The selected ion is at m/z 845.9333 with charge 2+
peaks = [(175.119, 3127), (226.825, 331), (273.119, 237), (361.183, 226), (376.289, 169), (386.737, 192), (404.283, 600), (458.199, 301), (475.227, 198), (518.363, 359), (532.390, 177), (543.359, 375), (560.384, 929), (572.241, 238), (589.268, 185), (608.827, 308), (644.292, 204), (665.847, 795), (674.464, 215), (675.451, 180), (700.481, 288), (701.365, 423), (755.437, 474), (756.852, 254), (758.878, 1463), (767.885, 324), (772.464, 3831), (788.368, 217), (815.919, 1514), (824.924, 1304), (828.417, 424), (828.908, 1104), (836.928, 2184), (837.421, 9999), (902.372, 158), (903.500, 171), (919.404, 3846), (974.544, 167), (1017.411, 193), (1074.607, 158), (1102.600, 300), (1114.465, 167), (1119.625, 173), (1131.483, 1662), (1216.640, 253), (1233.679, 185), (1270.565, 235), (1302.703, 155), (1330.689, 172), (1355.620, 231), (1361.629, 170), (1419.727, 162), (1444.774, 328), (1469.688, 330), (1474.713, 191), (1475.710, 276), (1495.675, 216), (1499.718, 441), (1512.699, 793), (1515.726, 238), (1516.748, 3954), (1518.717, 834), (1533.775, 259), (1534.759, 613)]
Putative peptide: [+304.2071]-VRPDMAQNNADR
Probability: 99%
Other candidates: nothing close
Molecular formula: C62[13C]7H116N22[15N]2O23S; Share of listed intensity explained: 77%; Bonds covered: 10 of 11
Ion assignments: 175.119: y1 | 273.119: y2-NH3 | 361.183: y3 | 376.289: a1 | 404.283: b1 | 458.199: y4-NH3 | 475.227: y4 | 532.390: a2 | 543.359: b2-NH3 | 560.384: b2 | 572.241: y5-NH3 | 589.268: y5 | 608.827: b8++ | 644.292: y11++ | 665.847: b9++ | 701.365: b10++ | 755.437: b4-NH3 | 758.878: b11++ | 772.464: b4 | 788.368: y7 | 836.928: prec-H2O++ | 837.421: prec-NH3++ | 902.372: y8-NH3 | 903.500: b5 | 919.404: y8 | 974.544: b6 | 1017.411: y9-NH3 | 1074.607: a7 | 1102.600: b7 | 1114.465: y10-NH3 | 1131.483: y10 | 1216.640: b8 | 1270.565: y11-NH3 | 1330.689: b9 | 1499.718: b11-NH3 | 1516.748: b11

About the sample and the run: Protease for the digest: trypsin. Instrument | Orbitrap Fusion Lumos.